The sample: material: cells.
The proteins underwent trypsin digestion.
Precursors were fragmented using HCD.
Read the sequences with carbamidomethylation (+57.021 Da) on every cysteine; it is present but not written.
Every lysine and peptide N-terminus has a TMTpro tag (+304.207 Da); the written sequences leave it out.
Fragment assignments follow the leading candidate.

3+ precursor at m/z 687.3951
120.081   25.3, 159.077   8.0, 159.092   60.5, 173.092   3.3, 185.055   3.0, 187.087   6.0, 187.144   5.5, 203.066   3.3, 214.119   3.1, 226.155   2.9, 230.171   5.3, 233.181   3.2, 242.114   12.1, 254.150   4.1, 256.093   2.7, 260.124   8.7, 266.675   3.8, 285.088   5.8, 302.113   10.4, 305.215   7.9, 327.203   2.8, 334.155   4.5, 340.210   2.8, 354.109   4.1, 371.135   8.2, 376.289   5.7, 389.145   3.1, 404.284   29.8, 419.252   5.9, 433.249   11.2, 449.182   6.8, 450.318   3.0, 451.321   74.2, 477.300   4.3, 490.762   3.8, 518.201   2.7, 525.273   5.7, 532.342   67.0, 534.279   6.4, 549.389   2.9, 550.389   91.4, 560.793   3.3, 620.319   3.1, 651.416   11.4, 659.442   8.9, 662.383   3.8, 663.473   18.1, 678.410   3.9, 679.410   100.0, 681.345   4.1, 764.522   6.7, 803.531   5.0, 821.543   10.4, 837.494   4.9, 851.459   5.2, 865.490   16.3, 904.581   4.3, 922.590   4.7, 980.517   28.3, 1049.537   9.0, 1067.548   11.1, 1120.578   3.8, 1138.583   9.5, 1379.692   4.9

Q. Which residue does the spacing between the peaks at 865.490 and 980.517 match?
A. The difference is 115.027, which corresponds to aspartate (D), residue mass 115.027.

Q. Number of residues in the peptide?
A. Its length is 13 residues.

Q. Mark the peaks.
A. 679.410: b3, 550.389: y2, 451.321: y1, 532.342: b2, 159.092: immonium W, 404.284: b1, 980.517: b5, 120.081: immonium F, 663.473: y3, 865.490: b4, 242.114: SAT-H2O internal, 651.416: a3, 1067.548: b6, 302.113: WD internal, 821.543: y5, 1138.583: b7, 1049.537: b6-H2O, 260.124: SAT internal, 371.135: WDS-H2O internal, 159.077: SA internal, 305.215: whole tag, 449.182: FWD internal, 764.522: y4, 376.289: a1, 803.531: y5-H2O, 1379.692: b10-H2O, 837.494: a4, 922.590: y6, 334.155: FW internal, 904.581: y6-H2O, 1120.578: b7-H2O, 662.383: b3-NH3, 173.092: AT internal, 203.066: DS internal, 389.145: WDS internal, 185.055: DS-H2O internal

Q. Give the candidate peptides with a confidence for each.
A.
- VQFWDSATGTLVK [0.99]

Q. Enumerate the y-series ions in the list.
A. y1, y2, y3, y4, y5 and y6.